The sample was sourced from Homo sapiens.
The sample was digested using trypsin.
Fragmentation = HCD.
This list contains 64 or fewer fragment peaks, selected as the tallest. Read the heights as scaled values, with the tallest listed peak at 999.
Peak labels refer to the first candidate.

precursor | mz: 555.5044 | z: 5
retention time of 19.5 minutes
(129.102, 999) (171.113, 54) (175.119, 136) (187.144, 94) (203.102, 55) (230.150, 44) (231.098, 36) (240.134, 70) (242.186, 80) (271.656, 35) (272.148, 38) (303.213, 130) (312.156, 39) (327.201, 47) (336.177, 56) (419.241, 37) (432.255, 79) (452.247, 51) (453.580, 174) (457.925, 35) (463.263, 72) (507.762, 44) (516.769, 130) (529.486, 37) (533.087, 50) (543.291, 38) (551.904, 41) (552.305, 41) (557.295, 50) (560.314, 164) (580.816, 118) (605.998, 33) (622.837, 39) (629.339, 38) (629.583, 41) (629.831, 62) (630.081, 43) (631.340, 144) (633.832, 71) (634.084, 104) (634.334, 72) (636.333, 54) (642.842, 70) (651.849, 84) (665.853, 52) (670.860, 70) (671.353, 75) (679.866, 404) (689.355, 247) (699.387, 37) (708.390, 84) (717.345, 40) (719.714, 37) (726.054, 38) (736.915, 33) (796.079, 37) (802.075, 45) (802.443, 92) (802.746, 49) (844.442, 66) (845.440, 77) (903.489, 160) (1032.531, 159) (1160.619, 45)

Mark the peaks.
y1+	175.12
y2+	303.21
y3+	432.26
y4+	560.31
y5+	689.36
y6+	802.44
y7+	903.49
y7++	452.25
y8+	1032.53
y8++	516.77
y9+	1160.62
y9++	580.82
y10++	631.34
y11++	679.87
y11+++	453.58
y14++	844.44
y15+++	606.00
y20+++	802.08
b2+	242.19
b11++	651.85
b12++	708.39
y4-NH3+	543.29
y4-H2O++	271.66
y4-NH3++	272.15
y5-H2O++	336.18
y8-H2O++	507.76
y11-H2O++	670.86
b11-H2O++	642.84
b12-H2O++	699.39
prec-H2O^5	551.90
TE-CO internal	203.10
KT internal	230.15
TE internal	231.10
PTK internal	327.20
PTKET internal	557.30

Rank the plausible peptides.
{"LKKTETQEKN[+0.9840]TLPTKETIEQEKR": "probable, 95%"}

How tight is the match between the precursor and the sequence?
The deviation from the calculated m/z of 555.5047 is -0.5 ppm.

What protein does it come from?
Thymosin beta-10 (TMSB10, P63313), residues 18 to 40.

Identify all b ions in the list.
b2, b11 and b12.

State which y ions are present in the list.
y1, y2, y3, y4, y5, y6, y7, y8, y9, y10, y11, y14, y15 and y20.